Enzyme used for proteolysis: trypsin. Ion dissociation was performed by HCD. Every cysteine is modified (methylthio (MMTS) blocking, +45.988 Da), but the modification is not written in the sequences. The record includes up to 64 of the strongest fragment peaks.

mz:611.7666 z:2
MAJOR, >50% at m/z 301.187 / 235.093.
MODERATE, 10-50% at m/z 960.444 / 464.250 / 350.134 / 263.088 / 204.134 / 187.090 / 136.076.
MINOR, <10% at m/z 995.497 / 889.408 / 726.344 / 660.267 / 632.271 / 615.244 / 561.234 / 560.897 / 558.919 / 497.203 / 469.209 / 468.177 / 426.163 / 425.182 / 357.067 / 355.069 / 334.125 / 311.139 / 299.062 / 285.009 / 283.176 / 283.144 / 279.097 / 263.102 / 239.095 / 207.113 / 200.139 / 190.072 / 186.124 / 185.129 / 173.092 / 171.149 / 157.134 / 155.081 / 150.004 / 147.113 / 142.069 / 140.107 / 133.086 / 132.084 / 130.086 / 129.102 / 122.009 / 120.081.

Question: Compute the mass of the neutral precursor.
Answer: The calculation (m/z − 1.00728) × 2 returns 1221.519 Da.

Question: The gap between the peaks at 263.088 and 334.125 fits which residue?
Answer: The residue mass of alanine (A) is 71.037, which matches the gap of 71.037.

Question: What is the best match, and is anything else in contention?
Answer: CLAYDFYPGK
Chance of being right: 99%
Other possibilities: none

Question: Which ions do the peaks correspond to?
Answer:
- 120.081: F immonium
- 122.009: a1
- 129.102: y1-H2O
- 130.086: y1-NH3
- 136.076: Y immonium
- 147.113: y1
- 155.081: int(PG)
- 157.134: int(LA-CO)
- 185.129: int(LA)
- 186.124: y2-H2O
- 204.134: y2
- 235.093: a2
- 263.088: b2
- 263.102: int(DF)
- 279.097: int(YD)
- 283.144: int(FY-CO)
- 283.176: y3-H2O
- 301.187: y3
- 311.139: int(FY)
- 334.125: b3
- 350.134: int(AYD)
- 426.163: int(YDF)
- 464.250: y4
- 497.203: int(AYDF)
- 726.344: y6
- 889.408: y7
- 960.444: y8

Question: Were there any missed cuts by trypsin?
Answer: No site was missed.

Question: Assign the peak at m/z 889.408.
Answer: For m/z 889.408, the assignment is y7: the last 7 residues (YDFYPGK), charge 1+.

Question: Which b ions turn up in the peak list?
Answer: b2 and b3.